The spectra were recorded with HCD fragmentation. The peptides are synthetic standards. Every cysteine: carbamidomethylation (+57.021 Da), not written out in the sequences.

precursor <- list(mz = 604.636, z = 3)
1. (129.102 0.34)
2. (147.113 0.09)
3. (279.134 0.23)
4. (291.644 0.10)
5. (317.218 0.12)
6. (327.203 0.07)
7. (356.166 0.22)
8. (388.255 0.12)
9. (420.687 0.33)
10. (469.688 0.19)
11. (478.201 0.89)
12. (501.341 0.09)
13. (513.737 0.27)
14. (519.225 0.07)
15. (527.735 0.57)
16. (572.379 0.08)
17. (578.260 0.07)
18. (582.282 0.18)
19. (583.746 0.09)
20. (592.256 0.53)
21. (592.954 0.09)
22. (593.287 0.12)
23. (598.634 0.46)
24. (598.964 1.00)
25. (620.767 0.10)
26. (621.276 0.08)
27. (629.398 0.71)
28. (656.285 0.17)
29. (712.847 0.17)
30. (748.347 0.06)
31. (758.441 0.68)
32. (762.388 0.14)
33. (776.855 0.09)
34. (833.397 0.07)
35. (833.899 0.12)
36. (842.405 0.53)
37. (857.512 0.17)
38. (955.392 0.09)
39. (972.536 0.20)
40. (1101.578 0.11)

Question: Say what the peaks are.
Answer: 129.102 = y1-H2O, 147.113 = y1, 291.644 = b5++, 317.218 = y3, 356.166 = b6++, 388.255 = y4, 420.687 = b7++, 469.688 = b8-NH3++, 478.201 = b8++, 501.341 = y5, 519.225 = b9-NH3++, 527.735 = b9++, 572.379 = y6, 582.282 = b5, 583.746 = b10-NH3++, 592.256 = b10++, 598.634 = p-H2O+++, 598.964 = p-NH3+++, 620.767 = b11++, 629.398 = y7, 656.285 = b12++, 748.347 = b14++, 758.441 = y8, 762.388 = y15++, 776.855 = b15++, 833.397 = b16++, 833.899 = y16-NH3++, 842.405 = y16++, 857.512 = y9, 955.392 = b8, 972.536 = y10, 1101.578 = y11

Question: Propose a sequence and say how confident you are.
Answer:
#1 KCVGHEEDVEGALAGLK	99%

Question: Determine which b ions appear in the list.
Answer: b5, b6, b7, b8, b9, b10, b11, b12, b14, b15 and b16.

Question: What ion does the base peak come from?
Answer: The peak at m/z 598.964 belongs to p-NH3+++, i.e. the whole peptide after loss of ammonia.

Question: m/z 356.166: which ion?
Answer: The ion b6++ gives the peak at m/z 356.166; it corresponds to the first 6 residues (KCVGHE), charge 2+.

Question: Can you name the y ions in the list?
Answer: y1, y3, y4, y5, y6, y7, y8, y9, y10, y11, y15 and y16.